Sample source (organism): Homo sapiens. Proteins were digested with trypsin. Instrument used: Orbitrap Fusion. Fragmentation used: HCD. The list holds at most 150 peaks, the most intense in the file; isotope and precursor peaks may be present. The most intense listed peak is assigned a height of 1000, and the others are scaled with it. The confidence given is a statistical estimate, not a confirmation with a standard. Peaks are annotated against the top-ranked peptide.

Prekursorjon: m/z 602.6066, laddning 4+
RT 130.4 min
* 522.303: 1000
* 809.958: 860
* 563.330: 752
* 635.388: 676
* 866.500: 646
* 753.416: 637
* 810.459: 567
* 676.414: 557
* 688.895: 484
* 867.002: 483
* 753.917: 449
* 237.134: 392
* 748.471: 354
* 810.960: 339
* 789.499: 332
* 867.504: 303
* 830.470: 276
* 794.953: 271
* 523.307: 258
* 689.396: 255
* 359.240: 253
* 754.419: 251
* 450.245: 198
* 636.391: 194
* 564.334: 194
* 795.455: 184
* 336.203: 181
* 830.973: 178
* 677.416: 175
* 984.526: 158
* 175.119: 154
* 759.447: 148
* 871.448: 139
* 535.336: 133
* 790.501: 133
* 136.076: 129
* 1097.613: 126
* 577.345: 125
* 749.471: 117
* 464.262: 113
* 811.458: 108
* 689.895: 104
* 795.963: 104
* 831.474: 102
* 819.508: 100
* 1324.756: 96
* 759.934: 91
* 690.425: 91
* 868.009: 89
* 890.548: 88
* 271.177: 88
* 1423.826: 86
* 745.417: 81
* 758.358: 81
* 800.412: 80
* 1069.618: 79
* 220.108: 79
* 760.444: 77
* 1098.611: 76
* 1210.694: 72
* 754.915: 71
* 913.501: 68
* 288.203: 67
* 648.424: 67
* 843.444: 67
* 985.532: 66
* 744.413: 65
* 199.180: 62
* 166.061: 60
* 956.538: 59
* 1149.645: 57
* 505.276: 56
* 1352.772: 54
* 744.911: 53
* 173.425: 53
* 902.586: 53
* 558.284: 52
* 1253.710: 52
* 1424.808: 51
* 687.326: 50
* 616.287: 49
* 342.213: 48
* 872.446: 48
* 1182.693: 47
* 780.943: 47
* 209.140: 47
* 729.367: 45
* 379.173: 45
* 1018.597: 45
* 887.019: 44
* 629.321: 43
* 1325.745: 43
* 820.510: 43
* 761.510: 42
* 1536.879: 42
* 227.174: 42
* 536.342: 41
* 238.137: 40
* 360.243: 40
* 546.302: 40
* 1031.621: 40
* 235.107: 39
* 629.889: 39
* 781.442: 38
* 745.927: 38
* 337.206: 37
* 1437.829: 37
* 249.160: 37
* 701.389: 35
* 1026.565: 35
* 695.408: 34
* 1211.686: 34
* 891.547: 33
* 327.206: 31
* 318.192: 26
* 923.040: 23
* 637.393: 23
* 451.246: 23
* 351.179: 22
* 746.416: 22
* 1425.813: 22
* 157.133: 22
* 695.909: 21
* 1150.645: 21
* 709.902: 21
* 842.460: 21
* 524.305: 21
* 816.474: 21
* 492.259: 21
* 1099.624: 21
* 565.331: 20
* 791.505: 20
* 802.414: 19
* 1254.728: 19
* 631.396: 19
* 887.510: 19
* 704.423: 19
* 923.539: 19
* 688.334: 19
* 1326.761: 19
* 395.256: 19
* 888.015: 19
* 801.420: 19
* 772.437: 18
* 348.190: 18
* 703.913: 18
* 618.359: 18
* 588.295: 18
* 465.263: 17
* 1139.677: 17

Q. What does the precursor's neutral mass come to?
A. Subtract 1.00728 from the m/z and multiply the result by 4: 2406.397 Da.

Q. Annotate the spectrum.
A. y(1) +R = 175.119, y(2) +L = 288.203, y(3) +A = 359.240, y(4) +Y = 522.303, y(5) +L = 635.388, y(6) +L = 748.471, y(7) +A = 819.508, y(8) +A = 890.548, y(9) +Q = 1018.597, y(10) +M = 1149.645, y(12)^2 +AR = 688.895, y(13)^2 +E = 753.416, y(14)^2 +L = 809.958, y(15)^2 +L = 866.500, y(16)^2 +L = 923.040, b(2) +VH = 237.134, b(3) +V = 336.203, b(4) +N = 450.245, b(5) +L = 563.330, b(6) +L = 676.414, b(7) +L = 789.499, b(7)^2 = 395.256, b(8) +L = 902.586, b(9) +E = 1031.621, b(11)^2 +AR = 629.889, b(12)^2 +M = 695.408, b(14)^2 +QA = 794.953, b(15)^2 +A = 830.470, b(16)^2 +L = 887.019, y(2)-NH3 = 271.177, y(3)-NH3 = 342.213, y(4)-NH3 = 505.276, y(5)-NH3 = 618.359, y(13)-H2O^2 = 744.413, b(5)-NH3 = 546.302, a(2) = 209.140, a(5) = 535.336, a(6) = 648.424, int LL-CO = 199.180, int LL = 227.174, int YA = 235.107, int LYA = 348.190, int HVN = 351.179, int HVNL = 464.262, Imm-Y = 136.076, b(2) iso1 = 238.137, b(3) iso1 = 337.206, y(3) iso1 = 360.243, b(4) iso1 = 451.246, int HVNL iso1 = 465.263, y(4) iso1 = 523.307, y(4) iso2 = 524.305, a(5) iso1 = 536.342, b(5) iso1 = 564.334, y(5) iso1 = 636.391, y(5) iso2 = 637.393, b(6) iso1 = 677.416, y(12)^2 iso1 = 689.396, y(12)^2 iso2 = 689.895, b(12)^2 iso1 = 695.909, y(13)-H2O^2 iso1 = 744.911, y(13)-H2O^2 iso2 = 745.417, y(6) iso1 = 749.471, y(13)^2 iso1 = 753.917, y(13)^2 iso2 = 754.419, y(13)^2 iso3 = 754.915, b(7) iso1 = 790.501, b(7) iso2 = 791.505, b(14)^2 iso1 = 795.455, b(14)^2 iso2 = 795.963, y(14)^2 iso1 = 810.459, y(14)^2 iso2 = 810.960, y(14)^2 iso3 = 811.458, y(7) iso1 = 820.510, b(15)^2 iso1 = 830.973, b(15)^2 iso2 = 831.474, y(15)^2 iso1 = 867.002, y(15)^2 iso2 = 867.504, y(15)^2 iso3 = 868.009, y(8) iso1 = 891.547, y(16)^2 iso1 = 923.539, y(10) iso1 = 1150.645

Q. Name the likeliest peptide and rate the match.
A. VHVNLLLLEARMQAALLYALR
Probability correct: 0.99

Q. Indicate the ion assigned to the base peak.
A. The signal at m/z 522.303 is annotated y(4): the last 4 residues (YALR), charge 1+.

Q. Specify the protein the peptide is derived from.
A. Sestrin-2 (SESN2, P58004), residues 453 to 473.

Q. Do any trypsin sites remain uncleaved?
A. Missed after R11; count 1.

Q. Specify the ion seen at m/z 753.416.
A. The ion observed at m/z 753.416 is y(13)^2. It represents the last 13 residues (EARMQAALLYALR), charge 2+.